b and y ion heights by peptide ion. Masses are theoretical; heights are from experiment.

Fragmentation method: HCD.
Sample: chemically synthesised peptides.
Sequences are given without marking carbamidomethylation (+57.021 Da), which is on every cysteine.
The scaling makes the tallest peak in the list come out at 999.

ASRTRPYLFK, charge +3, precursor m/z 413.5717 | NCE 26
147.113  185 y1,
159.076  9 b2,
286.667  84 b5^2,
294.181  51 y2,
315.178  9 b3,
334.194  20 y5^2,
335.193  2 b6^2,
407.265  19 y3,
412.245  5 y6^2,
416.225  15 b4,
416.725  196 b7^2,
462.769  23 y7^2,
473.267  605 b8^2,
540.819  5 y8^2,
546.801  999 b9^2,
570.329  10 y4,
572.326  10 b5,
584.335  3 y9^2,
667.381  36 y5,
945.526  9 b8

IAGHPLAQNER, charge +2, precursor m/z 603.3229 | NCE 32
175.119  42 y1,
185.128  16 b2,
242.150  8 b3,
379.209  245 b4,
414.222  63 y7^2,
418.204  9 y3,
476.262  11 b5,
482.752  56 y8^2,
511.262  70 y9^2,
546.263  23 y4,
546.781  86 y10^2,
589.346  13 b6,
617.300  59 y5,
730.384  50 y6,
827.437  999 y7,
964.496  9 y8,
1021.517  31 y9,
1031.527  9 b10

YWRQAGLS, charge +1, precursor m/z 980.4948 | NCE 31
350.150  537 b2,
506.251  999 b3,
631.352  241 y6,
634.310  155 b4,
705.347  185 b5,
762.368  175 b6,
875.452  748 b7

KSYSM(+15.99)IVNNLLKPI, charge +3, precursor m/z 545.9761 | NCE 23
132.102  51 y1,
216.134  13 b2,
229.155  999 y2,
292.213  42 y5^2,
307.136  73 b5^2,
349.234  36 y6^2,
357.250  294 y3,
363.678  154 b6^2,
379.198  27 b3,
406.255  100 y7^2,
413.212  318 b7^2,
455.790  41 y8^2,
466.230  17 b4,
470.234  78 b8^2,
470.334  761 y4,
527.255  537 b9^2,
583.418  199 y5,
583.797  477 b10^2,
613.265  336 b5,
640.339  50 b11^2,
697.461  194 y6,
704.387  43 b12^2,
726.349  650 b6,
752.913  49 b13^2,
811.504  504 y7,
825.417  239 b7,
910.572  59 y8,
939.460  77 b8,
1053.503  228 b9,
1166.587  47 b10,
1279.672  122 b11

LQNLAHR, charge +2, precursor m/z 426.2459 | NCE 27
175.119  243 y1,
242.150  299 b2,
356.193  60 b3,
369.704  85 y6^2,
383.215  196 y3,
496.299  86 y4,
610.342  999 y5,
738.401  155 y6

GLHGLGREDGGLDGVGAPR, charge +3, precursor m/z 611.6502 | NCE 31
171.113  41 b2,
175.119  68 y1,
272.172  28 y2,
308.172  222 b3,
365.193  54 b4,
400.230  189 y4,
468.238  82 b9^2,
478.277  41 b5,
507.254  33 y11^2,
525.260  61 b11^2,
556.320  254 y6,
581.802  43 b12^2,
639.315  87 b13^2,
667.826  45 b14^2,
671.347  110 y7,
678.337  163 y14^2,
734.879  131 y15^2,
763.390  999 y16^2,
831.919  191 y17^2,
898.474  92 y10

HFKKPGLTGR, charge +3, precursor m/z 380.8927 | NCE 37
175.119  850 y1,
285.135  413 b2,
300.677  172 y6^2,
333.188  347 y3,
446.272  216 y4,
503.294  705 y5,
600.346  999 y6,
728.441  128 y7

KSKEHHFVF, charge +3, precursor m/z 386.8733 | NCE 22
166.086  758 y1,
216.134  8 b2,
265.155  38 y2,
374.198  65 b6^2,
447.733  339 b7^2,
497.267  999 b8^2,
515.759  55 y8^2,
610.331  11 b5,
894.458  9 b7

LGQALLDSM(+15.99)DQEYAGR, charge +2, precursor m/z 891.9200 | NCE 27
171.113  41 b2,
175.119  35 y1,
232.140  207 y2,
299.171  445 b3,
303.178  219 y3,
370.208  481 b4,
466.241  246 y4,
483.293  348 b5,
595.283  76 y5,
596.377  127 b6,
650.777  44 y11^2,
707.319  71 y12^2,
711.404  75 b7,
723.342  157 y6,
742.838  42 y13^2,
838.369  132 y7,
985.404  130 y8,
1072.436  508 y9,
1187.463  999 y10,
1300.547  899 y11,
1413.631  388 y12,
1484.669  214 y13

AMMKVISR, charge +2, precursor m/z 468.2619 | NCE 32
175.119  106 y1,
203.085  443 b2,
262.151  89 y2,
301.703  167 y5^2,
334.125  36 b3,
367.223  381 y6^2,
375.235  387 y3,
432.743  279 y7^2,
462.220  20 b4,
474.303  999 y4,
561.289  74 b5,
602.398  794 y5,
674.373  16 b6,
733.439  875 y6,
761.405  5 b7,
864.479  40 y7